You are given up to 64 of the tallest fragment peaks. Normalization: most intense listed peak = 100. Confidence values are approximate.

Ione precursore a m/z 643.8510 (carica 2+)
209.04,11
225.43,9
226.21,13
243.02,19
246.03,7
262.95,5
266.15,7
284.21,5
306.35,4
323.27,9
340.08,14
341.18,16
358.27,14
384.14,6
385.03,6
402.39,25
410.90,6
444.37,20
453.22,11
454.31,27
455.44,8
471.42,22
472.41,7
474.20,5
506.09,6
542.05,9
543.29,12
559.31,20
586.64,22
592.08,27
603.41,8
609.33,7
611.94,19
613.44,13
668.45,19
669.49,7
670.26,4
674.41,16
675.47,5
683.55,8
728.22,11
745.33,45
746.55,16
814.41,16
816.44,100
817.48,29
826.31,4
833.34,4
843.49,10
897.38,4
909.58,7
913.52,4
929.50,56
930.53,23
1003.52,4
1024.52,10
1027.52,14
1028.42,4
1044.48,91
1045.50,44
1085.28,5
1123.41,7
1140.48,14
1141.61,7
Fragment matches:
ion	m/z
y4	444.37
y5 +D	559.31
y6 +D	674.41
y7 +A	745.33
y8 +A	816.44
y9 +I	929.50
y10 +D	1044.48
b2 +NK	243.02
b3 +D	358.27
b4 +I	471.42
b5 +A	542.05
b6 +A	613.44
b7 +D	728.22
b8 +D	843.49
b10 +AL	1027.52
b11 +L	1140.48
b2-NH3	226.21
b3-H2O	340.08
b3-NH3	341.18
b4-H2O	453.22
b4-NH3	454.31
b8-NH3	826.31
b9-NH3	897.38
b11-NH3	1123.41
b4-NH3 isotope	455.44
b4 isotope	472.41
y6 isotope	675.47
y8 isotope	817.48
y9 isotope	930.53
b10 isotope	1028.42
y10 isotope	1045.50
b11 isotope	1141.61
Interpretation: NKDIAADDALLK
Certainty: secure
Alternative assignments: none
Modified residues: none
Molecular formula: C55H95N15O20
Theoretical neutral mass: 1285.6878 Da
Intensity explained: 69%
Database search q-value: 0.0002
From protein: Peptidoglycan-N-acetylmuramic acid deacetylase PdaC (pdaC, O34798)
Position in protein: 180-191
Species: Bacillus subtilis
Measured neutral mass: 1285.687 Da

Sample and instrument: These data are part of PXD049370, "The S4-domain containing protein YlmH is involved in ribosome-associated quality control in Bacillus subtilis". Organism of origin: Bacillus subtilis subsp. subtilis str. 168. Recorded for this sample: strain: 168; material: cells; medium: LB; extract: anti-FLAG affinity pull-down, in-gel tryptic digest. Protein digestion was performed with trypsin. These spectra were measured on Q Exactive Plus. Fragment masses are of low resolution, good to about 0.5 m/z.